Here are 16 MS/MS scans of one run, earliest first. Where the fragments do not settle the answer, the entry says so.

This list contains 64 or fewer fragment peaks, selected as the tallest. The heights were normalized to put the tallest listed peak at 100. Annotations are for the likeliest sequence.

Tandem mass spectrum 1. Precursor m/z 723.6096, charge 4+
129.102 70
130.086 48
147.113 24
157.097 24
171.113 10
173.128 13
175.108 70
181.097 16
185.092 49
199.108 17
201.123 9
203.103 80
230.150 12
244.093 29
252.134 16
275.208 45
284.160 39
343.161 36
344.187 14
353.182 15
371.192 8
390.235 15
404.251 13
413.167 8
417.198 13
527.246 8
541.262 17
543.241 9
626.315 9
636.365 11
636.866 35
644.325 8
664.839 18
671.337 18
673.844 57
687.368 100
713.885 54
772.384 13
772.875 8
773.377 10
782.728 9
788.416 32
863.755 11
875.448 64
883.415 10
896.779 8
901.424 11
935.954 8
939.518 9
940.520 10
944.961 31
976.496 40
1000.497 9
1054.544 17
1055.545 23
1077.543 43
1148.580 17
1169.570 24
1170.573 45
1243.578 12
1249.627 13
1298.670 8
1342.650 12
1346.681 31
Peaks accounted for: y1+ (147.113); y2+ (275.208); y3+ (404.251); y6+ (687.368); y6++ (344.187); y7+ (788.416); y8+ (875.448); y9+ (976.496); y10+ (1077.543); y11+ (1148.580); y12+ (1249.627); y13+ (1346.681); y13++ (673.844); y19++ (944.961); y23+++ (782.728); y25+++ (863.755); y26+++ (896.779); b2+ (203.103); b4+ (417.198); b6+ (644.325); b15++ (772.875); y1-H2O+ (129.102); y1-NH3+ (130.086); y13-H2O++ (664.839); y19-H2O++ (935.954); y20-NH3++ (1000.497); b2-H2O+ (185.092); b3-H2O+ (284.160); b5-H2O+ (527.246); b6-H2O+ (626.315); a2+ (175.108); int TP-CO (171.113); int TV-CO (173.128); int TP-H2O (181.097); int TP (199.108); int TV (201.123); int TK (230.150); int DQ (244.093); int VDQ (343.161); int ATPT (371.192); int PADE (413.167); int PADEK (541.262); int PESGAT (543.241); b15++ M+1 (773.377)
Interpretation: TTVDQVETKPESGATPTATTSTPADEKK with an M+1 precursor (confident)
Theoretical neutral mass: 2889.4091 Da
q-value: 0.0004
Protein's organism: Sulfurospirillum multivorans
Precursor neutral mass: 2890.409 Da (M+1 peak)

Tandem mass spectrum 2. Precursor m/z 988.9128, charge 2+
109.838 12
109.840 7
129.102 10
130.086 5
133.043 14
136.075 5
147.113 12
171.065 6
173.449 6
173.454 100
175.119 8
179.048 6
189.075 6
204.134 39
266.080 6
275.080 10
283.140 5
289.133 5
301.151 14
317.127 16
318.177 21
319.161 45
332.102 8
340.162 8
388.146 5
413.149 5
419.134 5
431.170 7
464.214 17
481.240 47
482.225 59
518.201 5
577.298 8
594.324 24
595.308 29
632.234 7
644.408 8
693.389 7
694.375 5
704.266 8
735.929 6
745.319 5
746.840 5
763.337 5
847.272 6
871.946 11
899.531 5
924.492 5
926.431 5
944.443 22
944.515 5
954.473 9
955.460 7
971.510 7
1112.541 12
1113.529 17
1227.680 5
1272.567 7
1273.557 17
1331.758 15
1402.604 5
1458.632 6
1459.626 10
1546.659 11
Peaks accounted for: y1+ (147.113); y2+ (204.134); y3+ (319.161); y4+ (482.225); y5+ (595.308); y6+ (694.375); y8+ (955.460); y10+ (1113.529); y11+ (1273.557); y12+ (1402.604); y13+ (1459.626); y14+ (1546.659); b3+ (317.127); b4+ (431.170); b5+ (518.201); b7+ (704.266); y1-NH3+ (130.086); y3-H2O+ (301.151); y4-H2O+ (464.214); b8-NH3+ (847.272); a2+ (129.102); a3+ (289.133); int GC(+57.02)N (332.102); int NSGE (388.146); int GC(+57.02)NS (419.134); imm(C(cam)) (133.043); imm(Y) (136.075)
Interpretation: VGC(+57.02)NSGEC(+57.02)GTC(+57.02)TVIYN(+0.98)GK (leaning)
Precursor neutral mass: 1975.811 Da

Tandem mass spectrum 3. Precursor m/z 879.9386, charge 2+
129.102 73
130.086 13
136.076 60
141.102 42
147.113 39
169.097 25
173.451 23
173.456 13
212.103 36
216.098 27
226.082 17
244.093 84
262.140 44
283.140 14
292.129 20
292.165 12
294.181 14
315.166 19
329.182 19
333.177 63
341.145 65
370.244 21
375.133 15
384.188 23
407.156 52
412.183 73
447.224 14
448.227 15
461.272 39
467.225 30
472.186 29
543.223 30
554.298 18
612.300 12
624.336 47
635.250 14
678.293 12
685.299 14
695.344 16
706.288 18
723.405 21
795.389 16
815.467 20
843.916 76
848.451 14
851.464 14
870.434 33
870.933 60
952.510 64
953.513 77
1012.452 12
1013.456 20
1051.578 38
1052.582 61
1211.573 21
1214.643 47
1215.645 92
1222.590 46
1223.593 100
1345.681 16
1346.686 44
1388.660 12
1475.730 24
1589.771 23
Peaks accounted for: y1+ (147.113); y2+ (262.140); y3+ (333.177); y4+ (461.272); y5+ (624.336); y6+ (723.405); y7+ (851.464); y8+ (952.510); y9+ (1051.578); y10+ (1214.643); y11+ (1345.681); b2+ (169.097); b3+ (283.140); b4+ (412.183); b5+ (543.223); b6+ (706.288); y1-H2O+ (129.102); y1-NH3+ (130.086); y3-H2O+ (315.166); a2+ (141.102); a4+ (384.188); a6+ (678.293); int VTQ (329.182); int PNE (341.145); int NEM (375.133); int PNEM (472.186); int PNEMY (635.250); imm(Y) (136.076); y8+ M+1 (953.513); y9+ M+1 (1052.582); y10+ M+1 (1215.645); y11+ M+1 (1346.686)
Interpretation: APNEMYVTQVYKADK with an M+2 precursor (confident)
Theoretical neutral mass: 1755.8502 Da
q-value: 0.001
Protein's organism: Sulfurospirillum multivorans
Precursor neutral mass: 1757.863 Da (M+2 peak)

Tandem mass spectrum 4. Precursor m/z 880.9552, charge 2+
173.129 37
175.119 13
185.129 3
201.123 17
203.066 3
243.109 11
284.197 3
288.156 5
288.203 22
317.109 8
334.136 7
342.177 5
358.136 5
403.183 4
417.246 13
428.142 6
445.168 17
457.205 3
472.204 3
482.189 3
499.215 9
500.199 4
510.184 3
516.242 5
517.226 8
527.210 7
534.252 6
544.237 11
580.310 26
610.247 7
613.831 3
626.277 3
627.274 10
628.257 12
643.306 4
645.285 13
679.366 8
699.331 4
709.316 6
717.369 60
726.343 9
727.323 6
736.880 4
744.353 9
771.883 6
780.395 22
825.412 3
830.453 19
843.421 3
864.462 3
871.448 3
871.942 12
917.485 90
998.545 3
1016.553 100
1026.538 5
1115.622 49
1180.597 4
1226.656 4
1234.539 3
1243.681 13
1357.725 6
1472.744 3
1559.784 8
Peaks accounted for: y1+ (175.119); y2+ (288.203); y3+ (417.246); y4+ (580.310); y5+ (717.369); y6+ (830.453); y7+ (917.485); y8+ (1016.553); y9+ (1115.622); y10+ (1243.681); y11+ (1357.725); y11++ (679.366); y12+ (1472.744); y12++ (736.880); y13+ (1559.784); y13++ (780.395); b2+ (201.123); b3+ (288.156); b4+ (403.183); b5+ (517.226); b6+ (645.285); b7+ (744.353); b8+ (843.421); b11+ (1180.597); y8-H2O+ (998.545); y10-NH3+ (1226.656); y10-NH3++ (613.831); y13-NH3++ (771.883); b5-H2O+ (499.215); b5-NH3+ (500.199); b6-H2O+ (627.274); b6-NH3+ (628.257); b7-H2O+ (726.343); b7-NH3+ (727.323); b8-H2O+ (825.412); a2+ (173.129); parent-H2O++ (871.448); parent-NH3++ (871.942); int SD (203.066); int NQ (243.109); int SDN (317.109); int NQV (342.177); int DNQ (358.136); int SDNQ (445.168); int DNQV (457.205)
Interpretation: SISDNQVVSIHYELR with an M+1 precursor (confident)
Theoretical neutral mass: 1758.8901 Da
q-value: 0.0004
Protein's organism: Sulfurospirillum multivorans
Precursor neutral mass: 1759.896 Da (M+1 peak)

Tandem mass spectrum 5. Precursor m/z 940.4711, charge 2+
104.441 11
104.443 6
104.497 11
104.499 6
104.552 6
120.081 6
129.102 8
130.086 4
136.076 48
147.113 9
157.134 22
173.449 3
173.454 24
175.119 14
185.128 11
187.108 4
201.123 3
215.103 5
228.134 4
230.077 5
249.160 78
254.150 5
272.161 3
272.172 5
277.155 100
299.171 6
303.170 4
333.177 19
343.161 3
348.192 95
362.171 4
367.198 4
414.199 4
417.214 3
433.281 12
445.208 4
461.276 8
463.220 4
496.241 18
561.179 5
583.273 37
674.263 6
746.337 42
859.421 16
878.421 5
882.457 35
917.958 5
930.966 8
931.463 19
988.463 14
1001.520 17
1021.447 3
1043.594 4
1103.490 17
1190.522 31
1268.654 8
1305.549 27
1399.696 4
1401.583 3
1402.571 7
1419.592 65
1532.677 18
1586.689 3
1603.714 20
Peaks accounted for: y1+ (175.119); y9+ (1001.520); y16++ (882.457); b2+ (215.103); b3+ (362.171); b4+ (463.220); b8+ (878.421); y12-NH3+ (1268.654); y13-NH3+ (1399.696); b4-H2O+ (445.208); a2+ (187.108); parent-H2O++ (930.966); parent-NH3++ (931.463); imm(F) (120.081)
Interpretation: DVFTMGARPVANMNSLR with an M+1 precursor (fairly confident)
Theoretical neutral mass: 1877.9240 Da
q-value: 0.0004
Protein's organism: Sulfurospirillum multivorans
Precursor neutral mass: 1878.928 Da (M+1 peak)

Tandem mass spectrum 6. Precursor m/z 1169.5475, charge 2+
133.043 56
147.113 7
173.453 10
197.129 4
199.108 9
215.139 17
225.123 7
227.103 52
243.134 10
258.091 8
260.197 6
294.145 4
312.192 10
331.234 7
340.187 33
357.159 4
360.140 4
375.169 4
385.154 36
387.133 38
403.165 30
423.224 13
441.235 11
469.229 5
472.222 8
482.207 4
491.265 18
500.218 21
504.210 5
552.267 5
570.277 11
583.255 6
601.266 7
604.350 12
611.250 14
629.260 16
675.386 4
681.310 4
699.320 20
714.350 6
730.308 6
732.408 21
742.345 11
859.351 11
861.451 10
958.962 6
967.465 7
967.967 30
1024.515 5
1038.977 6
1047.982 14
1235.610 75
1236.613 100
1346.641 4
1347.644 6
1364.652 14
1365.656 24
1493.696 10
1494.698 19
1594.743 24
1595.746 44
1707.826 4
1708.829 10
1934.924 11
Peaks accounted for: y1+ (147.113); y2+ (260.197); y3+ (331.234); y4+ (491.265); y5+ (604.350); y6+ (675.386); y7+ (732.408); y8+ (861.451); y9+ (1024.515); y11+ (1235.610); y12+ (1364.652); y13+ (1493.696); y14+ (1594.743); y15+ (1707.826); y17++ (967.465); b2+ (243.134); b3+ (403.165); b4+ (500.218); b5+ (629.260); b6+ (742.345); y12-H2O+ (1346.641); b2-H2O+ (225.123); b3-H2O+ (385.154); b4-H2O+ (482.207); b5-H2O+ (611.250); a2+ (215.139); a3+ (375.169); a4+ (472.222); a5+ (601.266); a6+ (714.350); int PE-CO (199.108); int PE (227.103); int C(+57.02)P (258.091); int PEI (340.187); int TEE (360.140); int C(+57.02)PE (387.133); int PEIT (441.235); int EPNY (504.210); int PEITE (570.277); int PEITEE (699.320); imm(C(cam)) (133.043); y17++ M+1 (967.967); y11+ M+1 (1236.613); y12-H2O+ M+1 (1347.644); y12+ M+1 (1365.656); y13+ M+1 (1494.698); y14+ M+1 (1595.746); y15+ M+1 (1708.829)
Interpretation: EIC(+57.02)PEITEEPNYEGALC(+57.02)ALK with an M+2 precursor (confident)
Theoretical neutral mass: 2335.0712 Da
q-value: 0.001
Protein's organism: Sulfurospirillum multivorans
Precursor neutral mass: 2337.080 Da (M+2 peak)

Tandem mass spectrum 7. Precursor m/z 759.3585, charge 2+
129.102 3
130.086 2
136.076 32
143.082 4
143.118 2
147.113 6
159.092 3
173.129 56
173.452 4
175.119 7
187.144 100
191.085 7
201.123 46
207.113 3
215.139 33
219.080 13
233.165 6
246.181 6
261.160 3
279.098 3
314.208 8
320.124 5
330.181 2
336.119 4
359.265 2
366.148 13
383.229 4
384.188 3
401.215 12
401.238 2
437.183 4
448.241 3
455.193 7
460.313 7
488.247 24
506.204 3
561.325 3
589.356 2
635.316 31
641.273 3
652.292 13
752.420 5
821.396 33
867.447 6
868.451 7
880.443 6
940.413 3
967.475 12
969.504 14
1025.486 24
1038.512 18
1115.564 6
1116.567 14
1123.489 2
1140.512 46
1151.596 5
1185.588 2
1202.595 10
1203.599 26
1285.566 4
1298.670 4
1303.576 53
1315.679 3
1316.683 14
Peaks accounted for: y1+ (175.119); y3+ (401.215); y4+ (488.247); y5+ (635.316); y6+ (821.396); y8+ (1025.486); y9+ (1140.512); y10+ (1303.576); y10++ (652.292); b2+ (215.139); y3-NH3+ (384.188); y9-NH3+ (1123.489); y10-H2O+ (1285.566); a2+ (187.144); int YN(+0.98) (279.098); int N(+0.98)GF (320.124); int YN(+0.98)G (336.119); int N(+0.98)GFW (506.204); imm(Y) (136.076); imm(W) (159.092)
Interpretation: TIYN(+0.98)GFWFSPER (fairly confident)
Theoretical neutral mass: 1516.6987 Da
Protein's organism: Sulfurospirillum multivorans
Precursor neutral mass: 1516.702 Da

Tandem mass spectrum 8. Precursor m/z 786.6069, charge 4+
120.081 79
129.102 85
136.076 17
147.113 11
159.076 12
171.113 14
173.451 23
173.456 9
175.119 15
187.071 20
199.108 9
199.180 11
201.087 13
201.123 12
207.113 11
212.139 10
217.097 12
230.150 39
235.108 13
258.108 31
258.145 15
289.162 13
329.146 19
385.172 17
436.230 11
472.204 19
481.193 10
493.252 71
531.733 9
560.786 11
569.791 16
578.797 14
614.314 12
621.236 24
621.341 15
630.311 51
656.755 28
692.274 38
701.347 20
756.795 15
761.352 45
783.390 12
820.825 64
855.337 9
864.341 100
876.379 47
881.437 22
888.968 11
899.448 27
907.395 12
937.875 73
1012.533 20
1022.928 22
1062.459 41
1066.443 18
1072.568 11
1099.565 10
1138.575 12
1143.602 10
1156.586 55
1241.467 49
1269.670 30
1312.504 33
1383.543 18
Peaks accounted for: y1+ (175.119); y2+ (289.162); y3+ (436.230); y4+ (493.252); y5+ (630.311); y6+ (761.352); y7+ (876.379); b2+ (230.150); b6+ (614.314); b7+ (701.347); b9+ (899.448); b10+ (1012.533); b11+ (1099.565); b12+ (1156.586); b12++ (578.797); b13+ (1269.670); b2-H2O+ (212.139); b9-H2O+ (881.437); b12-H2O+ (1138.575); b12-H2O++ (569.791); int AGE (258.108); int LSG (258.145); int AGEA (329.146); int PTGE (385.172); int PTGES (472.204); imm(F) (120.081)
Interpretation: TKPTGESPTLSGLFSAGEAAC(+57.02)W(+15.99)DMHGFNR with an M+3 precursor (fairly confident)
Theoretical neutral mass: 3139.4128 Da
Protein's organism: Sulfurospirillum multivorans
Precursor neutral mass: 3142.398 Da (M+3 peak)

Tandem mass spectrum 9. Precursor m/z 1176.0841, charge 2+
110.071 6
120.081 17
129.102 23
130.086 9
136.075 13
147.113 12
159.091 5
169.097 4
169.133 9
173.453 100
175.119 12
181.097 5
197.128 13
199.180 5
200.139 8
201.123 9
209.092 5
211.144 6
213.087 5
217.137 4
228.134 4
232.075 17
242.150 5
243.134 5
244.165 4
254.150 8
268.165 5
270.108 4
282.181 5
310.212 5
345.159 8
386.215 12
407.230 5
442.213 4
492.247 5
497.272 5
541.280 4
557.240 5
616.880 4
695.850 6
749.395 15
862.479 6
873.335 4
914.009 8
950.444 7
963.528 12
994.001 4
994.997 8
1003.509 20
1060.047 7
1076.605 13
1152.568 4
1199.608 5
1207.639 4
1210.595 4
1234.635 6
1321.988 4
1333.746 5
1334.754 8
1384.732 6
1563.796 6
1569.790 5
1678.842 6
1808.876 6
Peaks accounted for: y1+ (175.119); y4+ (386.215); y7+ (749.395); y8+ (862.479); y9+ (963.528); y10+ (1076.605); y13+ (1333.746); y15+ (1563.796); y17+ (1808.876); b2+ (232.075); b3+ (345.159); b4+ (442.213); b5+ (541.280); y19-H2O++ (994.001); int LGG (228.134); int LPV (310.212); int PVMND (557.240); imm(Y) (136.075); y13+ M+1 (1334.754)
Interpretation: AC(+57.02)LPVMNDN(+0.98)GSILTLSYLGGPR with an M+2 precursor (fairly confident)
Theoretical neutral mass: 2348.1505 Da
Protein's organism: Sulfurospirillum multivorans
Precursor neutral mass: 2350.154 Da (M+2 peak)

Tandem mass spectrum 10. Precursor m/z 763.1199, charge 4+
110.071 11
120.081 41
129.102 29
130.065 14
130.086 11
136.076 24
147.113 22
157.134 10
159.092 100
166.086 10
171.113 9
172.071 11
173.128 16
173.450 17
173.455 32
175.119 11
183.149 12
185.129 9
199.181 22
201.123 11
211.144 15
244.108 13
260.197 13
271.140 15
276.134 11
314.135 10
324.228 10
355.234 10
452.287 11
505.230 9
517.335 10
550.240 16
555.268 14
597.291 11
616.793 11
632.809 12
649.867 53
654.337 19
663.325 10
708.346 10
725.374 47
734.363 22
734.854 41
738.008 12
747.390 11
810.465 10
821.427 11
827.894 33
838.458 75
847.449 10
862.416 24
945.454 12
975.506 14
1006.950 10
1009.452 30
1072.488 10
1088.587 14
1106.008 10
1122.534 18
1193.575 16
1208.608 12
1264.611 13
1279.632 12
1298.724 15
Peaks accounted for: y1+ (147.113); y2+ (260.197); y4+ (517.335); y6+ (747.390); y7+ (862.416); y8+ (1009.452); y8++ (505.230); y9+ (1122.534); y10+ (1193.575); y10++ (597.291); y11+ (1264.611); y11++ (632.809); y13++ (734.854); y14++ (827.894); y17++ (1006.950); y19++ (1106.008); y26++++ (734.363); b2+ (172.071); b3+ (271.140); b5+ (555.268); b6+ (654.337); b7+ (725.374); b8+ (838.458); b12+ (1208.608); y1-H2O+ (129.102); y1-NH3+ (130.086); y8-CH4SO+ (945.454); b7-NH3+ (708.346); b8-NH3+ (821.427); a8+ (810.465); int AL-CO (157.134); int VA (171.113); int LP-CO (183.149); int AL (185.129); int LP (211.144); int GW (244.108); int GFA (276.134); int PTD (314.135); imm(H) (110.071); imm(F) (120.081); imm(W) (159.092)
Interpretation: NGVFHVALPTDGWWGFAALM(+15.99)DDDEKIK with an M+1 precursor (confident)
Theoretical neutral mass: 3047.4487 Da
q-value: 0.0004
Protein's organism: Sulfurospirillum multivorans
Precursor neutral mass: 3048.450 Da (M+1 peak)

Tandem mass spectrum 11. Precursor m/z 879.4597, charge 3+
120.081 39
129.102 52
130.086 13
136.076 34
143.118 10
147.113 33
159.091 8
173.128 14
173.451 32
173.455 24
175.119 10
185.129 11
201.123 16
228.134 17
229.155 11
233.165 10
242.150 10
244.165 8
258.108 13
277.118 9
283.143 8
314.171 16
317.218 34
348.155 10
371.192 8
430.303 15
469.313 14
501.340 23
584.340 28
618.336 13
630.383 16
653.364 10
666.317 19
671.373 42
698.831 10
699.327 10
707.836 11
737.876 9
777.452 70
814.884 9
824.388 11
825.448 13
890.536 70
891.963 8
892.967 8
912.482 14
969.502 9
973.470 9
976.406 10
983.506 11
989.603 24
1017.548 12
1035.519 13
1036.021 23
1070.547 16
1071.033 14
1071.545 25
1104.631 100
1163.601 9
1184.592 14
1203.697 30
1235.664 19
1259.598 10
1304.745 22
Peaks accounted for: y1+ (147.113); y3+ (317.218); y4+ (430.303); y5+ (501.340); y6+ (630.383); y7+ (777.452); y8+ (890.536); y9+ (989.603); y10+ (1104.631); y11+ (1203.697); y12+ (1304.745); b4+ (469.313); b5+ (584.340); b6+ (671.373); b8+ (825.448); b9+ (912.482); b10+ (969.502); b11+ (1070.547); b12+ (1184.592); b13++ (666.317); y1-H2O+ (129.102); y1-NH3+ (130.086); b6-H2O+ (653.364); b14-H2O++ (707.836); b16-H2O++ (814.884); int TV-CO (173.128); int AL (185.129); int TV (201.123); int LN (228.134); int ALG (242.150); int FE (277.118); int VDV (314.171); int FEA (348.155); int EALG (371.192); imm(F) (120.081); b11+ M+1 (1071.545)
Interpretation: KLNLDSPGSGTNM(+15.99)TVDVIFEALGIK with an M+1 precursor (confident)
Theoretical neutral mass: 2634.3575 Da
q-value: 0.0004
Protein's organism: Sulfurospirillum multivorans
Precursor neutral mass: 2635.357 Da (M+1 peak)

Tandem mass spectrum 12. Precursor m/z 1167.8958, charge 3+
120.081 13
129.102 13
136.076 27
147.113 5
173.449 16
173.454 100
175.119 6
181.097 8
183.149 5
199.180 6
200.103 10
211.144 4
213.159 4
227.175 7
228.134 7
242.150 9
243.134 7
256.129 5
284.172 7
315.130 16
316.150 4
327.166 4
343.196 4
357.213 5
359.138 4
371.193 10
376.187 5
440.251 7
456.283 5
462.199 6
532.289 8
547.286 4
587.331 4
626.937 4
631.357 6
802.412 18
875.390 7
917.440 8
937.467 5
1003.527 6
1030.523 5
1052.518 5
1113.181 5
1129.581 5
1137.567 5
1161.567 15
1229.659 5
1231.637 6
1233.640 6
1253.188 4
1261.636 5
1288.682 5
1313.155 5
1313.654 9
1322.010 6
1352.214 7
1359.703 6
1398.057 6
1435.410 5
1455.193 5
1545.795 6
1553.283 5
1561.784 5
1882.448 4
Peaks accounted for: y1+ (147.113); y2+ (284.172); y4+ (532.289); y5+ (631.357); y10+ (1229.659); y23++ (1313.155); b2+ (200.103); b3+ (315.130); b4+ (462.199); b8+ (875.390); y1-H2O+ (129.102); int SDI (316.150); int DFI (376.187); imm(F) (120.081); imm(Y) (136.076); y23++ M+1 (1313.654)
Interpretation: AQDFIGNEPFMLTYGDGVSDINIEELVTFHK with an M+2 precursor (tentative); AQDFIGNEPFMLTYGDGVSDIN(+0.98)IEELVTFHK with an M+1 precursor (doubtful)
Protein's organism: Sulfurospirillum multivorans
Precursor neutral mass: 3500.666 Da (M+2 peak)

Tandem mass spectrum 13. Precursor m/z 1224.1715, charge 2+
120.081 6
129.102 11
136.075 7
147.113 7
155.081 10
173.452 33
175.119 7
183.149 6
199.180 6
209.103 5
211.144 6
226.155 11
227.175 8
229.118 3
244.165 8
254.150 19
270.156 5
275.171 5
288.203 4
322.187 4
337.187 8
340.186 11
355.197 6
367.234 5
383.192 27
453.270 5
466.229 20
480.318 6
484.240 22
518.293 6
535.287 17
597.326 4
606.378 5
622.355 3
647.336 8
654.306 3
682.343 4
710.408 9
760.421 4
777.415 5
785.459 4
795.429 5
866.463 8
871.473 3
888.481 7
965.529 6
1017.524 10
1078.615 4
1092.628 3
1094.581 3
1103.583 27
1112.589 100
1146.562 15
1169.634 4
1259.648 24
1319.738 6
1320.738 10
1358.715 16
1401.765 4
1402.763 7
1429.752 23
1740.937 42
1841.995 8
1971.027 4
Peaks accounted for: y1+ (147.113); y2+ (244.165); b2+ (209.103); b3+ (322.187); y1-H2O+ (129.102); y2-H2O+ (226.155)
Interpretation: AHILGLMEAASEEIVINNAILPK with an M+1 precursor (tentative)
Precursor neutral mass: 2446.328 Da (M+1 peak)

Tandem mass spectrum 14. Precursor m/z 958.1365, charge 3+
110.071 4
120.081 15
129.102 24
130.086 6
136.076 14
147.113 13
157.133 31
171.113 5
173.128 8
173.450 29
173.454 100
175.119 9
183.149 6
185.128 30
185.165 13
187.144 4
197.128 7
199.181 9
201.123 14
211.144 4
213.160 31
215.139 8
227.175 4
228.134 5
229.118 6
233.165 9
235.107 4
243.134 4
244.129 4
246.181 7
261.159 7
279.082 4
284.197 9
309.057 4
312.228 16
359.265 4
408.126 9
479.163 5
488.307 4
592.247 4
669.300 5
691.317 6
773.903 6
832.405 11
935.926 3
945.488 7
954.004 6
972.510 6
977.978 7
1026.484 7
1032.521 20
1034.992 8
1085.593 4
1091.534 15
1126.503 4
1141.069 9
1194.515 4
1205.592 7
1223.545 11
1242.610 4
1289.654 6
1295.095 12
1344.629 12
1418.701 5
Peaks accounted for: y1+ (147.113); y2+ (246.181); y3+ (359.265); y4+ (488.307); y7+ (832.405); y8+ (945.488); y9+ (1032.521); y12+ (1289.654); y13+ (1418.701); y14++ (773.903); b2+ (185.128); b3+ (284.197); y1-H2O+ (129.102); y1-NH3+ (130.086); a2+ (157.133); imm(F) (120.081)
Interpretation: AIVC(+57.02)EVLDEM(+15.99)FKEGSISLDNDEIVK with an M+3 precursor (confident)
Theoretical neutral mass: 2868.3773 Da
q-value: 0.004
Protein's organism: Sulfurospirillum multivorans
Precursor neutral mass: 2871.388 Da (M+3 peak)

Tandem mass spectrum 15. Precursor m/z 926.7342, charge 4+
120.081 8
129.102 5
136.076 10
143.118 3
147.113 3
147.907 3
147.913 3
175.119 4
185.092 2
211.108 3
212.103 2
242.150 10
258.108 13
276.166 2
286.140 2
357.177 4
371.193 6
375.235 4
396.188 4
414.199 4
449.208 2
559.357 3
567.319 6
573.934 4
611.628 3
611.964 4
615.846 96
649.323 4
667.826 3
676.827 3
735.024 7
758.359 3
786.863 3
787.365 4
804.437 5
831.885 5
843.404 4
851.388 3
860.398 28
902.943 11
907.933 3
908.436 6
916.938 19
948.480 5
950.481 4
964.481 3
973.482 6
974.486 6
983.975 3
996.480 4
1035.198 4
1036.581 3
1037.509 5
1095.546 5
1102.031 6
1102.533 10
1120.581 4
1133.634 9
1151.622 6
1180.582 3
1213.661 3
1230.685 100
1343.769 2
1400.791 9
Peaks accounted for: y1+ (175.119); y2+ (276.166); y3+ (375.235); y5+ (559.357); y9+ (1036.581); y10+ (1133.634); y10++ (567.319); y11+ (1230.685); y11++ (615.846); y12+ (1343.769); y13+ (1400.791); b8++ (449.208); b9+ (996.480); b10+ (1095.546); b15++ (831.885); b16++ (860.398); b17++ (916.938); b18++ (973.482); b19++ (1037.509); b20++ (1102.031); y11-NH3+ (1213.661); b13-H2O++ (676.827); b14-H2O++ (758.359); b16-H2O++ (851.388); b17-H2O++ (907.933); b18-H2O++ (964.481); int PS (185.092); int PN (212.103); int LQ (242.150); int QE (258.108); int EVG (286.140); int QEV (357.177); int LQE (371.193); int PPNS (396.188); int QEVG (414.199); imm(F) (120.081); imm(Y) (136.076); b17-H2O++ M+1 (908.436); b20++ M+1 (1102.533)
Interpretation: FPSADEIHVVSSTYEGLLQEVGIPPNSYIAIVTR with an M+2 precursor (confident)
Theoretical neutral mass: 3700.8988 Da
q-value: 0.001
Protein's organism: Sulfurospirillum multivorans
Precursor neutral mass: 3702.908 Da (M+2 peak)

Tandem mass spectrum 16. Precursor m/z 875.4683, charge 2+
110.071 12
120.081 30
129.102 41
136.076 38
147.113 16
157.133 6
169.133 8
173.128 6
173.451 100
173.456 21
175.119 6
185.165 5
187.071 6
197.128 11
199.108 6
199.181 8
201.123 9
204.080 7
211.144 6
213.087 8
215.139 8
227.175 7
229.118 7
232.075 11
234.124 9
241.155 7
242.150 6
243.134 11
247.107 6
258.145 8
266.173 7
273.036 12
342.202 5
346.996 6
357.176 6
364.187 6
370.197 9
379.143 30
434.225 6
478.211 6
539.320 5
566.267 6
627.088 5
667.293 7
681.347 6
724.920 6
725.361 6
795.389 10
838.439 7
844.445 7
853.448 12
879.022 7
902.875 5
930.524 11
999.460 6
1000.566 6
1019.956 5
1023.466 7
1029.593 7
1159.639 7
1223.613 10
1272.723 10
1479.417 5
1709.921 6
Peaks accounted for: y1+ (147.113); y4+ (434.225); y9+ (930.524); y10+ (1029.593); b2+ (232.075); b3+ (379.143); b4+ (478.211); y1-H2O+ (129.102); a2+ (204.080); imm(F) (120.081)
Interpretation: C(+57.02)AFVLEVAQAILDATK with an M+1 precursor (fairly confident)
Theoretical neutral mass: 1747.9179 Da
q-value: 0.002
Protein's organism: Sulfurospirillum multivorans
Precursor neutral mass: 1748.922 Da (M+1 peak)

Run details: Species listed for the study: Sulfurospirillum multivorans and Sulfurospirillum cavolei NBRC 109482. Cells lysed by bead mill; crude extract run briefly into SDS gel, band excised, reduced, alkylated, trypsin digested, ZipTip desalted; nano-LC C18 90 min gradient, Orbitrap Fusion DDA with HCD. Recorded for this sample: material: cells; extract: crude extract, short SDS gel cleanup. Proteins were proteolysed with trypsin. Instrument: Orbitrap Fusion, HCD.